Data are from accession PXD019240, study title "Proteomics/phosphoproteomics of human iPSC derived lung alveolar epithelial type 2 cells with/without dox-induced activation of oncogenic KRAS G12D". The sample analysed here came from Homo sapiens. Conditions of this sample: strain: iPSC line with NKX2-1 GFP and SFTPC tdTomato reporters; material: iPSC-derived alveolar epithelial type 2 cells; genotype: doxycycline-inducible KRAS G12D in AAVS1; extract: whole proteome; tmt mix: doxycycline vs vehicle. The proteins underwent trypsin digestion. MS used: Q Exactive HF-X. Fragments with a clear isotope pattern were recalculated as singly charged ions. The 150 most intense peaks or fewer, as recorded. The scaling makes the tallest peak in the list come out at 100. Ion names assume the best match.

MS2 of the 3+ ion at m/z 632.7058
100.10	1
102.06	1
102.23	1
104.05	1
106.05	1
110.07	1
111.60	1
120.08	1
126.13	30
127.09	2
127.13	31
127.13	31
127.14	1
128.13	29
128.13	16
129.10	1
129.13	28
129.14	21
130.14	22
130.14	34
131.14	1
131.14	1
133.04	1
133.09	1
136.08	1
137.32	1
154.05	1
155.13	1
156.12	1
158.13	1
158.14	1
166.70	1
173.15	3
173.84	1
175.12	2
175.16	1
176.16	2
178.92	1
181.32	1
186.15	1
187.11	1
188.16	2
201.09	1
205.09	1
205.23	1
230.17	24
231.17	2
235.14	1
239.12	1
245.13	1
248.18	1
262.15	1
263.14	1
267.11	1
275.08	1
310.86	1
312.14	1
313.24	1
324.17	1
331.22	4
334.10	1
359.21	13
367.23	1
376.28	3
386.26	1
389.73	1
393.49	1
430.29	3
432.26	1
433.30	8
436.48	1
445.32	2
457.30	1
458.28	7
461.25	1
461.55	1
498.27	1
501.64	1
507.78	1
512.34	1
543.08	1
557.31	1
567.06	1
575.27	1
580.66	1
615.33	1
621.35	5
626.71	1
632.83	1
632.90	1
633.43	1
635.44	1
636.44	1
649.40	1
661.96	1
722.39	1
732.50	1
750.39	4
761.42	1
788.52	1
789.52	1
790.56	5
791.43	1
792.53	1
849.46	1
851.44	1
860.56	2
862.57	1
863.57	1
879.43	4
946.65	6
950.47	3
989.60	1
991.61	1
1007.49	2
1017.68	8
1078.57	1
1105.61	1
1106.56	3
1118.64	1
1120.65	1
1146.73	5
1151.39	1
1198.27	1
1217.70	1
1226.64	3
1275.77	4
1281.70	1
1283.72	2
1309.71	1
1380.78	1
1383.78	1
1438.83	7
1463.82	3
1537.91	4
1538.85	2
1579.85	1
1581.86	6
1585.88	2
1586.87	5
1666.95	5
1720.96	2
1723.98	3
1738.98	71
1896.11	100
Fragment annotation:
376.28: y1 +K[TMT6plex]
433.30: y2 +G
790.56: y3 +K[TMT6plex]
445.32: y4++ +V
946.65: y5 +G
1017.68: y6 +A
1146.73: y7 +E
1275.77: y8 +E
1438.83: y9 +Y
1537.91: y10 +V
359.21: b1 +[TMT6plex]-E
458.28: b2 +V
621.35: b3 +Y
750.39: b4 +E
879.43: b5 +E
950.47: b6 +A
1007.49: b7 +G
1106.56: b8 +V
1463.82: b9 +K[TMT6plex]
331.22: a1
430.29: a2
722.39: a4
851.44: a5
1078.57: a8
626.71: precursor-H2O+++
1896.11: precursor
102.06: imm. E
136.08: imm. Y
230.17: cleaved tag
126.13: reporter
127.13: reporter
127.13: reporter
127.14: reporter
128.13: reporter
128.13: reporter
129.13: reporter
129.14: reporter
130.14: reporter
130.14: reporter
131.14: reporter
131.14: reporter
231.17: cleaved tag M+1
Peptide call: [TMT6plex]-EVYEEAGVK[TMT6plex]GK[TMT6plex]
Match probability: 0.99
Close rivals: none
PTMs: a TMT 6/10/11-plex tag on the N-terminus, a TMT 6/10/11-plex tag on K9 and a TMT 6/10/11-plex tag on K11
Molecular formula: C77[13C]12H145N16[15N]3O25
Error: -0.9 ppm
Intensity explained: 75%
Neutral mass: 1895.096 Da
Stretches of unproven order: none